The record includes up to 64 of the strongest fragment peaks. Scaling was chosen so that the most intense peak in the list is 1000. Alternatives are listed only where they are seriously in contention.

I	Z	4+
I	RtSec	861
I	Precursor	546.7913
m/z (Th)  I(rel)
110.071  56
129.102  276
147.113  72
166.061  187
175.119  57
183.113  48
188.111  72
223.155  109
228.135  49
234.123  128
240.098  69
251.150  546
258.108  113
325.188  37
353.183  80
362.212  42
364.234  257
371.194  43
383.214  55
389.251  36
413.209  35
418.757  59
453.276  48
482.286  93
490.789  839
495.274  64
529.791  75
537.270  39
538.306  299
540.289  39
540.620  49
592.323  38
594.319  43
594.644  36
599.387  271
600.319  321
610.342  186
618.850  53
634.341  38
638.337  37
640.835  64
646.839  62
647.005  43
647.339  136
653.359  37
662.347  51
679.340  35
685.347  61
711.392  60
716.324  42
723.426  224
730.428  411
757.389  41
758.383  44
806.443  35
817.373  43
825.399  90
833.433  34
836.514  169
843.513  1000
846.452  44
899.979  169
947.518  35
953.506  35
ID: LNGTPDNHVLAVKYGDKGASK 0.90
PTMs: none
Precursor error: +1.2 ppm
Share of listed intensity explained: 16%
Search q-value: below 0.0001
Taxon: Akkermansia muciniphila
Neutral mass: 2183.136 Da
Order not fixed by the main ion series: L1-N2, G3-T4, P5-V9, L10-V12, G15-S20
Identified fragments: y1 147.113, y7 662.347, y8^2 413.209, y9 953.506, y12^2 618.850, y17^2 899.979, y17^3 600.319, b2 228.135, y1-H2O 129.102, y12-NH3^2 610.342, imm(H) 110.071
Further peaks fit a co-eluting peptide: EQILQVHAR, 2+, precursor 547.31. Ions: y1 175.119, b2 258.108, b3 371.194, y3 383.214, y4 482.286, y6 723.426, y7 836.514

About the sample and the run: Material from Akkermansia muciniphila ATCC BAA-835 was analysed. Recorded for this sample: strain: MucT (ATCC BAA-835); material: cells; medium: basal medium; treatment: vehicle control; time: 12 h. Protease: trypsin. Run on Orbitrap Exploris 480, fragmented with HCD.